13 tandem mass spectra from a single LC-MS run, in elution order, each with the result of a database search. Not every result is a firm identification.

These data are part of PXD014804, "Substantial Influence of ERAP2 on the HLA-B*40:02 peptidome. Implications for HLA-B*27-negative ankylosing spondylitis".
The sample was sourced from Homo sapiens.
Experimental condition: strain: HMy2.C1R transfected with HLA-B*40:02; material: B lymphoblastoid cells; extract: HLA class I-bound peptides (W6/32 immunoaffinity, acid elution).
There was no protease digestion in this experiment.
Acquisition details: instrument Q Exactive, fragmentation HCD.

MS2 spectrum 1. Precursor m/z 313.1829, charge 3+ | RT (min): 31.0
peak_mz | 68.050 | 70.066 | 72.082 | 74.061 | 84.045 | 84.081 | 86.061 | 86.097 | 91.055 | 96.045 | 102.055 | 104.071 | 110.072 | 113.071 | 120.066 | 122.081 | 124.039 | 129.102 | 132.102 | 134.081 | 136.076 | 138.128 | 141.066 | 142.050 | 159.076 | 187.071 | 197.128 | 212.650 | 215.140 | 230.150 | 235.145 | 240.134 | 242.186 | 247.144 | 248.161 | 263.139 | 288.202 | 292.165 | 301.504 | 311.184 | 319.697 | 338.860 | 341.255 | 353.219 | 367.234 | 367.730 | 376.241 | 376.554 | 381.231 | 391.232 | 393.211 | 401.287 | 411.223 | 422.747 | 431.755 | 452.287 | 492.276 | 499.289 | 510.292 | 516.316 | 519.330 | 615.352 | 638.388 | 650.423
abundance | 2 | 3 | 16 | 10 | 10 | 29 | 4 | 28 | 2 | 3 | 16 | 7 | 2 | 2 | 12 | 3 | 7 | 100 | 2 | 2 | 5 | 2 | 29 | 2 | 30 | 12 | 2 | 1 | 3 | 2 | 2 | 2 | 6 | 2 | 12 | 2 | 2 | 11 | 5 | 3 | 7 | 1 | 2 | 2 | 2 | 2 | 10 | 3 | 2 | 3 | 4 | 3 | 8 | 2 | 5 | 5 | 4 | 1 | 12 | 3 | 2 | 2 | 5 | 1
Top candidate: GELKVYKT 99%
PTMs: none
Molecular formula: C43H72N10O13
Bond coverage: 6 of 7
Peak labels:
120.07 → y1
248.16 → y2
411.22 → y3
510.29 → y4
638.39 → y5
319.70 → y5(2+)
376.24 → y6(2+)
187.07 → b2
102.06 → y1-H2O
230.15 → y2-H2O
393.21 → y3-H2O
311.18 → y5-NH3(2+)
367.23 → y6-H2O(2+)
367.73 → y6-NH3(2+)
431.76 → y7-H2O(2+)
159.08 → a2
235.15 → internal VY-CO
242.19 → internal LK
263.14 → internal VY
292.17 → internal YK
341.26 → internal LKV
391.23 → internal KVY
519.33 → internal KVYK
72.08 → Imm-V
74.06 → Imm-T
84.05 → Imm-E-H2O
84.08 → Imm-K-NH3
86.10 → Imm-L/I
136.08 → Imm-Y

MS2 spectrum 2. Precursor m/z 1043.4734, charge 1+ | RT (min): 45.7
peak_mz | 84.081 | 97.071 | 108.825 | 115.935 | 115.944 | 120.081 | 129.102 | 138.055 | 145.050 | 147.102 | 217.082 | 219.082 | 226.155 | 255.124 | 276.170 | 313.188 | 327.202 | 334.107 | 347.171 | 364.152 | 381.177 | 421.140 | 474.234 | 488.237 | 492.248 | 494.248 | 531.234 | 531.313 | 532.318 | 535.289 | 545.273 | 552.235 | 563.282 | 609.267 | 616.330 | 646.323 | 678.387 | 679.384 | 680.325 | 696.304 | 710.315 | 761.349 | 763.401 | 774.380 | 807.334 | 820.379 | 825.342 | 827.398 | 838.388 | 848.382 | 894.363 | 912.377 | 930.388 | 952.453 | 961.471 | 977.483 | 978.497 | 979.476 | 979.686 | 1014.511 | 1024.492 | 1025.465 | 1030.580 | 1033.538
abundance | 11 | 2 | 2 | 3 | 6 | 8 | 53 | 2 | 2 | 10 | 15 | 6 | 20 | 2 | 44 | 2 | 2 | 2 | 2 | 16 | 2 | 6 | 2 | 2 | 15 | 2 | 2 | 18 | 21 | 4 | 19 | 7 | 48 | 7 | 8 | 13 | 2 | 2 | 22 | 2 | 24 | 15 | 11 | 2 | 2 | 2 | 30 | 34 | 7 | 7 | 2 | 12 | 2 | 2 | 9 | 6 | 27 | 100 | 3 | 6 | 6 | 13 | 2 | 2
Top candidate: SEFKAM[Oxidation]DSI 99%
PTMs: oxidation on M6
Molecular formula: C44H70N10O17S
Bond coverage: 7 of 8
Peak labels:
552.24 → y5
680.33 → y6
827.40 → y7
217.08 → b2
364.15 → b3
492.25 → b4
563.28 → b5
710.32 → b6
825.34 → b7
912.38 → b8
488.24 → y5-CH4SO
616.33 → y6-CH4SO
763.40 → y7-CH4SO
474.23 → b4-H2O
545.27 → b5-H2O
646.32 → b6-CH4SO
761.35 → b7-CH4SO
807.33 → b7-H2O
848.38 → b8-CH4SO
894.36 → b8-H2O
535.29 → a5
979.48 → parent-CH4SO
1025.47 → parent-H2O
334.11 → internal AM[Oxidation]D
421.14 → internal AM[Oxidation]DS
84.08 → Imm-K-NH3
120.08 → Imm-F

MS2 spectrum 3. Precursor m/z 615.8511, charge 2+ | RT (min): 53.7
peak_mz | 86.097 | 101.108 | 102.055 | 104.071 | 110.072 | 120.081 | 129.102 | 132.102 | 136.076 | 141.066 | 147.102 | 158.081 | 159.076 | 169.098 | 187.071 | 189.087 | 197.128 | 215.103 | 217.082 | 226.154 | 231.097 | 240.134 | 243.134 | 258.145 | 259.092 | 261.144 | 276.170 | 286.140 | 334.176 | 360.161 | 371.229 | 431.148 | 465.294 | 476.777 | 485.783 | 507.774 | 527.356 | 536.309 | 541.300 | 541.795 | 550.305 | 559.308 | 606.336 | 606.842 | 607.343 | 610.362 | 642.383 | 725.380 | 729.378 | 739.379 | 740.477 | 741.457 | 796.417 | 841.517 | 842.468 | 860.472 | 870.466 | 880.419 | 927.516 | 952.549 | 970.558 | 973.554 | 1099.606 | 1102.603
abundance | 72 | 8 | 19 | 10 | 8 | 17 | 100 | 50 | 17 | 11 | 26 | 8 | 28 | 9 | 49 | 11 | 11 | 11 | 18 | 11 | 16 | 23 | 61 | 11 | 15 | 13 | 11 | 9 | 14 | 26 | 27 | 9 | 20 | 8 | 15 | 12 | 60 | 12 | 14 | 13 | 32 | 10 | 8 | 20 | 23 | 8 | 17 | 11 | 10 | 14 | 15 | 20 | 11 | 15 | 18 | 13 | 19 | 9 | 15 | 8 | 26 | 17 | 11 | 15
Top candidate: KEIKQLTEEL 98%
PTMs: none
Molecular formula: C54H95N13O19
Bond coverage: 7 of 9
Peak labels:
132.10 → y1
261.14 → y2
860.47 → y7
973.55 → y8
1102.60 → y9
258.15 → b2
371.23 → b3
740.48 → b6
841.52 → b7
970.56 → b8
485.78 → b8(2+)
1099.61 → b9
550.31 → b9(2+)
243.13 → y2-H2O
842.47 → y7-H2O
240.13 → b2-H2O
610.36 → b5-NH3
952.55 → b8-H2O
476.78 → b8-H2O(2+)
541.30 → b9-H2O(2+)
541.80 → b9-NH3(2+)
101.11 → a1
606.84 → parent-H2O(2+)
607.34 → parent-NH3(2+)
231.10 → internal TE
259.09 → internal EE
86.10 → Imm-L/I
102.06 → Imm-E

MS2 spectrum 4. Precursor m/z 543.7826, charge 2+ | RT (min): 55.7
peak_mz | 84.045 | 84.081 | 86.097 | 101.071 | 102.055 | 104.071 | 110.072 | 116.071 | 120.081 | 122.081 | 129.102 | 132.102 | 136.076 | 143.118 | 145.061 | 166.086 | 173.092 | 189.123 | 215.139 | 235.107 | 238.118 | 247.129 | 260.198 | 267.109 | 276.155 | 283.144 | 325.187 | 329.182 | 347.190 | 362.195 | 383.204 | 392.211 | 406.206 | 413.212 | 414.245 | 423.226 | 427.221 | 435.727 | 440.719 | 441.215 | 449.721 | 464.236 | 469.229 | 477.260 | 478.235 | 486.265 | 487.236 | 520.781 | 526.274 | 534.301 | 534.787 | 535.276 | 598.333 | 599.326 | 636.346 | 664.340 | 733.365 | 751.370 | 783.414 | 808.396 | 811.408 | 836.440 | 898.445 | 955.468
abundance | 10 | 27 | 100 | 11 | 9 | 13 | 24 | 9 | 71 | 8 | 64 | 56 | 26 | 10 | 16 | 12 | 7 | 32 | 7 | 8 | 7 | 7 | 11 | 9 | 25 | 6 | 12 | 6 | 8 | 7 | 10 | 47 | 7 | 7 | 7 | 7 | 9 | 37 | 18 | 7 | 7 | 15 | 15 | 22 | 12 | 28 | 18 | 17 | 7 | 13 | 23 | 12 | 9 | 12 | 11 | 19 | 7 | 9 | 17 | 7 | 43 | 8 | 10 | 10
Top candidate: REKSYFSGL 99%
PTMs: none
Molecular formula: C49H75N13O15
Bond coverage: 5 of 8
Peak labels:
132.10 → y1
189.12 → y2
276.16 → y3
423.23 → y4
414.25 → b3
664.34 → b5
811.41 → b6
406.21 → b6(2+)
898.45 → b7
449.72 → b7(2+)
955.47 → b8
478.24 → b8(2+)
440.72 → b7-H2O(2+)
441.22 → b7-NH3(2+)
469.23 → b8-H2O(2+)
636.35 → a5
783.41 → a6
145.06 → internal SG
235.11 → internal FS
84.05 → Imm-E-H2O
84.08 → Imm-K-NH3
86.10 → Imm-L/I
102.06 → Imm-E
120.08 → Imm-F
136.08 → Imm-Y

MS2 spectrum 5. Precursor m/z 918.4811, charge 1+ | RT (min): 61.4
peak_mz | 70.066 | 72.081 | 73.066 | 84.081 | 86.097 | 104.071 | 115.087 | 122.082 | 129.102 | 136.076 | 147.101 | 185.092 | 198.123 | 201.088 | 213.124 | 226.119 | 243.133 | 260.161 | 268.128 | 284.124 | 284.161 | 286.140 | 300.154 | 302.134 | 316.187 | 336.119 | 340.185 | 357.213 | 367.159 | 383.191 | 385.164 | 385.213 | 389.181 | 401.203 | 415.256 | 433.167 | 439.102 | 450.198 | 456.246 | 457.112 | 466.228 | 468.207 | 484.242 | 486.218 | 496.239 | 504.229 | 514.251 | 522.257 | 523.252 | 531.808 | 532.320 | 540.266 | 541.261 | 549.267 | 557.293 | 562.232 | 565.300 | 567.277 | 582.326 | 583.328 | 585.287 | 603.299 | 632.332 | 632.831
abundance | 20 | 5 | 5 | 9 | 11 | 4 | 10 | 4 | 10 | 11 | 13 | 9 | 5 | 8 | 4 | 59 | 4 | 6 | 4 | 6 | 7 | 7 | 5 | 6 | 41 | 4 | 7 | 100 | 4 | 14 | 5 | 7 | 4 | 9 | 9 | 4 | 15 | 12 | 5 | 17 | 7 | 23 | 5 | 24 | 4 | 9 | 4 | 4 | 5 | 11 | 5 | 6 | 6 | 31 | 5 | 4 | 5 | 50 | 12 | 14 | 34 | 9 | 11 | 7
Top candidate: AETTTVPSL 99%
PTMs: none
Molecular formula: C39H67N9O16
Bond coverage: 4 of 8
Peak labels:
316.19 → y3
415.26 → y4
201.09 → b2
302.13 → b3
504.23 → b5
603.30 → b6
486.22 → b5-H2O
585.29 → b6-H2O
284.16 → internal VPS
70.07 → Imm-P
72.08 → Imm-V
86.10 → Imm-L/I

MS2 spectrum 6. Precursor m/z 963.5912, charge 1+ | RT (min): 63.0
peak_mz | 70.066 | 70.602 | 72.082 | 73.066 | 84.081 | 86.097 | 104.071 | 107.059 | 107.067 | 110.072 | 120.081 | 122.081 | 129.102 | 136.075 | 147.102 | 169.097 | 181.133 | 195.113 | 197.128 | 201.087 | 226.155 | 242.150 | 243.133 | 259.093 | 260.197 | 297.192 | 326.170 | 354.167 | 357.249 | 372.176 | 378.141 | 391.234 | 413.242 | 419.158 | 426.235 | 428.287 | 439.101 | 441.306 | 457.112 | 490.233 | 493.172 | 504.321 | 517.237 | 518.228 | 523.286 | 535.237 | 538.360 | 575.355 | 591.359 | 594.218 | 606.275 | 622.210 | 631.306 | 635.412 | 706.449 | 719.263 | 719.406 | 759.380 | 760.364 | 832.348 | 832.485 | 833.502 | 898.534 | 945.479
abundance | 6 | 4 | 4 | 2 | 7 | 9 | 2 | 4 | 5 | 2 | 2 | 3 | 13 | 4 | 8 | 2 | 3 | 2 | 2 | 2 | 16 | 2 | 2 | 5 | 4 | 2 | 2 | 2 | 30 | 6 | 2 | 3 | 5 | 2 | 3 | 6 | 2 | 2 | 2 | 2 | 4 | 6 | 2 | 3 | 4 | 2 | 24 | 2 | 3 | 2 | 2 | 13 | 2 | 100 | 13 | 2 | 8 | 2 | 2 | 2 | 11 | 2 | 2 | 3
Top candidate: KEAPPPVLL 99%
PTMs: none
Molecular formula: C46H78N10O12
Bond coverage: 6 of 8
Peak labels:
441.31 → y4
538.36 → y5
635.41 → y6
706.45 → y7
426.24 → b4
523.29 → b5
719.41 → b7
832.49 → b8
169.10 → internal AP
195.11 → internal PP
197.13 → internal PV
201.09 → internal EA
391.23 → internal PPPV
504.32 → internal PPPVL
70.07 → Imm-P
72.08 → Imm-V
84.08 → Imm-K-NH3
86.10 → Imm-L/I
Likely co-fragmented peptide: EEIYAPKL (1+, m/z 962.52): b2 259.09, y2 260.20, y3 357.25, b3 372.18, y4 428.29, b4 535.24, b5 606.28

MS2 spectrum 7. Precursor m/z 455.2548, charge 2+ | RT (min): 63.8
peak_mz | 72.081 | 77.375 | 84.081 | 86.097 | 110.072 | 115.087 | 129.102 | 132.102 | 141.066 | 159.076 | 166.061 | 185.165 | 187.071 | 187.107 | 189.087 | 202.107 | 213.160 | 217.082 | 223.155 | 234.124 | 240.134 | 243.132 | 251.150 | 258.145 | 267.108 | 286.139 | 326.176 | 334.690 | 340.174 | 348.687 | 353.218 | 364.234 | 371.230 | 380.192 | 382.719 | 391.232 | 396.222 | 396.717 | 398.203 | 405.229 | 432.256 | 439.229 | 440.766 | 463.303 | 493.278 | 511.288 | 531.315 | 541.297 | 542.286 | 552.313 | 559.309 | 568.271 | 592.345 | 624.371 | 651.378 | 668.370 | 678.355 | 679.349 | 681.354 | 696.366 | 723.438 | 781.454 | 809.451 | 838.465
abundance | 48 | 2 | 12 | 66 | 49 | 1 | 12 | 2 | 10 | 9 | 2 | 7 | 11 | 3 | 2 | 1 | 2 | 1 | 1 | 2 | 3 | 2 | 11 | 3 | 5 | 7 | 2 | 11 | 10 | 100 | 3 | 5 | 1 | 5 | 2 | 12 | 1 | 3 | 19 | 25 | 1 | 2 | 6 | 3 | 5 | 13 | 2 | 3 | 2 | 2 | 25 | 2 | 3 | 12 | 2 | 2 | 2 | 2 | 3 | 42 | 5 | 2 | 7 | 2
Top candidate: ADVIIHEI 99%
PTMs: none
Molecular formula: C41H68N10O13
Bond coverage: 6 of 7
Peak labels:
132.10 → y1
398.20 → y3
511.29 → y4
624.37 → y5
723.44 → y6
838.47 → y7
187.07 → b2
286.14 → b3
243.13 → y2-H2O
380.19 → y3-H2O
493.28 → y4-H2O
353.22 → y6-H2O(2+)
159.08 → a2
258.15 → a3
185.17 → internal VI-CO
213.16 → internal VI
223.16 → internal IH-CO
251.15 → internal IH
267.11 → internal HE
364.23 → internal IIH
463.30 → internal VIIH
72.08 → Imm-V
86.10 → Imm-L/I
110.07 → Imm-H

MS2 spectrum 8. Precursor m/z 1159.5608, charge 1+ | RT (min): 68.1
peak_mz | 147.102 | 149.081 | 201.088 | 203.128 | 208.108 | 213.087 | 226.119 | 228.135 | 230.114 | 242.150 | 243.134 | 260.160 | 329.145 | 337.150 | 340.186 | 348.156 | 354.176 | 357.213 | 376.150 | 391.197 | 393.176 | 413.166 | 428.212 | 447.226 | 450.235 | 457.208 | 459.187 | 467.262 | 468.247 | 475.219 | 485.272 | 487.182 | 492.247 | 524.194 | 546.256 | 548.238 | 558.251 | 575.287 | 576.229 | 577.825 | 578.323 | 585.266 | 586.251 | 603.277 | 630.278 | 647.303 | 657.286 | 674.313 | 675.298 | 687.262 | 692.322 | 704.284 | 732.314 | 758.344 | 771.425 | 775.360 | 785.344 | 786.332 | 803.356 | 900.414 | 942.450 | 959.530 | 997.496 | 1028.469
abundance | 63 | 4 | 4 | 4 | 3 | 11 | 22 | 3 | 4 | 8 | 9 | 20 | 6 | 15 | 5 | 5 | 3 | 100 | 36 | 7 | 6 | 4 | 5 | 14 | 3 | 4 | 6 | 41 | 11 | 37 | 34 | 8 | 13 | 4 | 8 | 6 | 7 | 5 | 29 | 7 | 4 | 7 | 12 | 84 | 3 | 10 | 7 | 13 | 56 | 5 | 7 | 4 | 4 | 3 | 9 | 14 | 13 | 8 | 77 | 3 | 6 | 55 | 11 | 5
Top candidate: AEPDYVQPQL 99%
PTMs: none
Molecular formula: C52H78N12O18
Bond coverage: 7 of 9
Peak labels:
260.16 → y2
357.21 → y3
485.27 → y4
201.09 → b2
413.17 → b4
576.23 → b5
675.30 → b6
803.36 → b7
900.41 → b8
1028.47 → b9
242.15 → y2-H2O
467.26 → y4-H2O
942.45 → y8-NH3
657.29 → b6-H2O
785.34 → b7-H2O
786.33 → b7-NH3
548.24 → a5
647.30 → a6
775.36 → a7
354.18 → internal QPQ
376.15 → internal PDY
391.20 → internal YVQ
475.22 → internal PDYV
603.28 → internal PDYVQ

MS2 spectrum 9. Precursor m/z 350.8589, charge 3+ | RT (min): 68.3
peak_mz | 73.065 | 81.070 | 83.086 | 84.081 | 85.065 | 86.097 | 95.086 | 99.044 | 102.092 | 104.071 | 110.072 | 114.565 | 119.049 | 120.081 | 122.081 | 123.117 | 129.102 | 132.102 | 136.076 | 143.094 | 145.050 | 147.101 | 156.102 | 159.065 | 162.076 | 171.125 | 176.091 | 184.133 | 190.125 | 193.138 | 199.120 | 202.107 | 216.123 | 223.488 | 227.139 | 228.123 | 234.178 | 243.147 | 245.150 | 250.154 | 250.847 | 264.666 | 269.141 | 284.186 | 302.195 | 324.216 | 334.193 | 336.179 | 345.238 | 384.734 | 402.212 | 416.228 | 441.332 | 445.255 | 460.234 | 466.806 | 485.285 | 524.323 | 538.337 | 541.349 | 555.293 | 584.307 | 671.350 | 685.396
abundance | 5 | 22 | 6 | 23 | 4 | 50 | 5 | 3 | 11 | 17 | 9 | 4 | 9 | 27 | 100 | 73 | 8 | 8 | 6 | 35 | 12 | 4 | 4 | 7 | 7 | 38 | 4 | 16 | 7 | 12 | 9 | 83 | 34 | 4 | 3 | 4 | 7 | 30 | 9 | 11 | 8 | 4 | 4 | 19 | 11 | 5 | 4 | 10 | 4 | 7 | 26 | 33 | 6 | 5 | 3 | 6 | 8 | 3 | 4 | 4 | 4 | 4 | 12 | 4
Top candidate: KEIYHFTL 50%
Peak labels:
132.10 → y1
671.35 → b5
336.18 → b5(2+)
460.23 → b7(2+)
84.08 → Imm-K-NH3
86.10 → Imm-L/I
110.07 → Imm-H
120.08 → Imm-F
136.08 → Imm-Y

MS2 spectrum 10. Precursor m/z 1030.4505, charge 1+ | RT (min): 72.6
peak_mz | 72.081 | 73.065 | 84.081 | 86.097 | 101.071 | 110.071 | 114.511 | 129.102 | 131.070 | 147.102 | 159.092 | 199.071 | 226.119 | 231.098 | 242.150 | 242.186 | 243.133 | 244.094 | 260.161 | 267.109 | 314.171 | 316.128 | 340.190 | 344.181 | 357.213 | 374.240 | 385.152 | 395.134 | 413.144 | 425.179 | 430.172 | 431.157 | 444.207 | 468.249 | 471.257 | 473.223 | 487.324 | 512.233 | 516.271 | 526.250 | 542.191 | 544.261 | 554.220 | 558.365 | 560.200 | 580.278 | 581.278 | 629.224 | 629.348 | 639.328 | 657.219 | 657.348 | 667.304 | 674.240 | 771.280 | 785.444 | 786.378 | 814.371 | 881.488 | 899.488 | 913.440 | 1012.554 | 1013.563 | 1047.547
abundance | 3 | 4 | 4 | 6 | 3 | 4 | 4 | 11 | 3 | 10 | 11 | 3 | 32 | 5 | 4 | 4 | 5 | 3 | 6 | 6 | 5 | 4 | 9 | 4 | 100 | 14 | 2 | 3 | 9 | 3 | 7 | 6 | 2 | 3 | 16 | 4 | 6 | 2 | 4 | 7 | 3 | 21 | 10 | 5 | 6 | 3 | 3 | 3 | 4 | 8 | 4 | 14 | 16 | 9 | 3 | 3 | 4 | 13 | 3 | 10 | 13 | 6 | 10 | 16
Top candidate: EDWENPQL 99%
PTMs: none
Molecular formula: C45H63N11O17
Bond coverage: 5 of 7
Peak labels:
260.16 → y2
357.21 → y3
471.26 → y4
786.38 → y6
431.16 → b3
560.20 → b4
674.24 → b5
242.15 → y2-H2O
542.19 → b4-H2O
657.22 → b5-NH3
430.17 → internal WEN
86.10 → Imm-L/I
101.07 → Imm-Q
159.09 → Imm-W

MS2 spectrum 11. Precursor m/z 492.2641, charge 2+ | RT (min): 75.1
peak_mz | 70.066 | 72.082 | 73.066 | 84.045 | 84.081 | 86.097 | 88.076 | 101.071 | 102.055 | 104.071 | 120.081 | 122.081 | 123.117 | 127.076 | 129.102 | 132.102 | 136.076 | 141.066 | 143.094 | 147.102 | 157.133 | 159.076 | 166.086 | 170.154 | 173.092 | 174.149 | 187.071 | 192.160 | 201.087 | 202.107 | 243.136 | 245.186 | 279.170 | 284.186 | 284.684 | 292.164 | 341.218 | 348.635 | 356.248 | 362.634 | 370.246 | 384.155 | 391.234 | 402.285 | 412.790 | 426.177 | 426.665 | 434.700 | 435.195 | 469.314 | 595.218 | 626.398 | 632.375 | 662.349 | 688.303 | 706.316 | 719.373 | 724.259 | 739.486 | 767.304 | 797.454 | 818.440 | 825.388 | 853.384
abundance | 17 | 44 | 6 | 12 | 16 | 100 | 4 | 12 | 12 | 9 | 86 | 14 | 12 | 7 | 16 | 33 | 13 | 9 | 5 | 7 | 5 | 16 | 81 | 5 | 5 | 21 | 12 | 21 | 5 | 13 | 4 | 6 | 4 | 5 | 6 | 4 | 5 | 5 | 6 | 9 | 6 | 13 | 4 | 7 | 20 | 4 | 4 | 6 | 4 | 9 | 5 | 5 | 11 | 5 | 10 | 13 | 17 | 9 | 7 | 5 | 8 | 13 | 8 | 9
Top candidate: GEYKLAGVF 90%
PTMs: none
Molecular formula: C47H70N10O13
Bond coverage: 4 of 8
Peak labels:
166.09 → y1
797.45 → y7
187.07 → b2
662.35 → b6
719.37 → b7
818.44 → b8
159.08 → a2
292.16 → internal YK
341.22 → internal LAGV
370.25 → internal KLAG
72.08 → Imm-V
84.05 → Imm-E-H2O
84.08 → Imm-K-NH3
86.10 → Imm-L/I
102.06 → Imm-E
120.08 → Imm-F
136.08 → Imm-Y

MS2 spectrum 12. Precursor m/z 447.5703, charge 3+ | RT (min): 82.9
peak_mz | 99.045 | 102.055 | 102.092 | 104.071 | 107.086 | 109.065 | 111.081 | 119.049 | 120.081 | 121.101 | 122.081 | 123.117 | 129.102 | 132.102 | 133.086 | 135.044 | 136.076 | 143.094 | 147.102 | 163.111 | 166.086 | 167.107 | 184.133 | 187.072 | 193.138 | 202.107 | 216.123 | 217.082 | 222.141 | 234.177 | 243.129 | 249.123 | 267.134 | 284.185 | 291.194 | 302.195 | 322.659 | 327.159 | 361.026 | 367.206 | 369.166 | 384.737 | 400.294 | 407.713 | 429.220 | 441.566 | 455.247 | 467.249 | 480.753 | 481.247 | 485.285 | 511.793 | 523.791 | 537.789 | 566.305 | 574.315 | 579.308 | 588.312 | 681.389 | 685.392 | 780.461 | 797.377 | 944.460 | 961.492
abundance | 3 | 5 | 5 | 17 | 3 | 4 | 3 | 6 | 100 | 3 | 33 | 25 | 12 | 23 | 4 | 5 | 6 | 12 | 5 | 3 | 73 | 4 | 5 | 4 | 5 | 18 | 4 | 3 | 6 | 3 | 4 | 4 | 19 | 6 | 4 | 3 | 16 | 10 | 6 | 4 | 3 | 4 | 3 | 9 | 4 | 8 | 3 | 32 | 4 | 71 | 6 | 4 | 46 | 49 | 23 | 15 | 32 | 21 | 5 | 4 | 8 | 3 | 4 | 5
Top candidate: RERSDLGFITF 99%
PTMs: none
Molecular formula: C60H93N17O18
Bond coverage: 5 of 10
Peak labels:
166.09 → y1
267.13 → y2
322.66 → b5(2+)
407.71 → b7(2+)
961.49 → b8
481.25 → b8(2+)
537.79 → b9(2+)
588.31 → b10(2+)
249.12 → y2-H2O
944.46 → b8-NH3
579.31 → b10-H2O(2+)
441.57 → parent-H2O(3+)
102.06 → Imm-E
120.08 → Imm-F

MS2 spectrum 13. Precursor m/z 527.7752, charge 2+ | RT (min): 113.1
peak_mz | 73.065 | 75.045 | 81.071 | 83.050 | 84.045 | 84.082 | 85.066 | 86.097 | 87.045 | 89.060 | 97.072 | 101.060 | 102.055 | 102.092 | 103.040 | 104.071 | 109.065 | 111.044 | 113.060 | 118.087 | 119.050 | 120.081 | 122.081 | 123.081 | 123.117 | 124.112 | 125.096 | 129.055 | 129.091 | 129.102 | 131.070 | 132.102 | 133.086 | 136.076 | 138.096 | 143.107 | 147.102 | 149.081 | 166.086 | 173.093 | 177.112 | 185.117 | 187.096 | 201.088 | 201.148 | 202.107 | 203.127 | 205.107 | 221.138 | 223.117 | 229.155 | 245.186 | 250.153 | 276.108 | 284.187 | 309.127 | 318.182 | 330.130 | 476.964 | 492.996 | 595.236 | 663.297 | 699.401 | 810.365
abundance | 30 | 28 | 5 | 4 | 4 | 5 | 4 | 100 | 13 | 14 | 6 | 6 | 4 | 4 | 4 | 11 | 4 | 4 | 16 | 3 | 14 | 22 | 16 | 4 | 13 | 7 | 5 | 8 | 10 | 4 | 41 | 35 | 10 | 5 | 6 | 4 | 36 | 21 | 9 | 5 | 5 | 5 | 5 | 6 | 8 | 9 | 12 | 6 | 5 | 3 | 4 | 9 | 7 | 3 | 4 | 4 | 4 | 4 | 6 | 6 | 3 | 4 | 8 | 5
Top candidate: AEEYLGFIL 95%
PTMs: none
Molecular formula: C51H75N9O15
Bond coverage: 5 of 8
Peak labels:
132.10 → y1
245.19 → y2
201.09 → b2
330.13 → b3
663.30 → b6
810.37 → b7
173.09 → a2
318.18 → internal LGF
84.05 → Imm-E-H2O
86.10 → Imm-L/I
102.06 → Imm-E
120.08 → Imm-F
136.08 → Imm-Y